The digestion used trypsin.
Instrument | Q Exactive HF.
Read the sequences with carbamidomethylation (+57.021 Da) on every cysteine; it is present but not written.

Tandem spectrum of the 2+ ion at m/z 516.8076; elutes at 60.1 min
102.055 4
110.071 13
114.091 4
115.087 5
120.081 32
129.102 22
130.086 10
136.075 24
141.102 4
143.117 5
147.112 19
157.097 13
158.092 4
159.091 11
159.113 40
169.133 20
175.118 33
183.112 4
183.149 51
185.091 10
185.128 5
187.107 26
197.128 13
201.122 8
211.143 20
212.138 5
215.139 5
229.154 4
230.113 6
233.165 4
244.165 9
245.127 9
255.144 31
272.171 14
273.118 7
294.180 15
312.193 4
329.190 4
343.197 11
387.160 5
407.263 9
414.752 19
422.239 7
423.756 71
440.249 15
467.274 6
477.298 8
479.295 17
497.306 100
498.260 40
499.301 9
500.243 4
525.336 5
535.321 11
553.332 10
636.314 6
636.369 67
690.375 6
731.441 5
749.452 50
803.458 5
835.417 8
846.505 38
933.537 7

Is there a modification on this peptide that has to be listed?
No modification to report.

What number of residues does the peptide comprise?
Residue count: 9.

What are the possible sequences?
VSPLTQLFK, probability 99%

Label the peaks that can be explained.
immonium F: 120.081
y1-H2O: 129.102
y1-NH3: 130.086
y1: 147.112
internal SP-CO: 157.097
a2: 159.113
internal PL-CO: 183.149
internal SP: 185.091
b2: 187.107
internal LT-H2O: 197.128
internal PL: 211.143
internal LT: 215.139
internal TQ: 230.113
y2: 294.180
internal PLT: 312.193
internal LTQ: 343.197
y3: 407.263
y7-H2O(2+): 414.752
y7(2+): 423.756
internal PLTQ: 440.249
y8(2+): 467.274
y4: 535.321
internal PLTQL: 553.332
y5: 636.369
y6-H2O: 731.441
y6: 749.452
y7: 846.505
y8: 933.537

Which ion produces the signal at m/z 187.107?
m/z 187.107 is due to b2, that is, the first 2 residues (VS), charge 1+.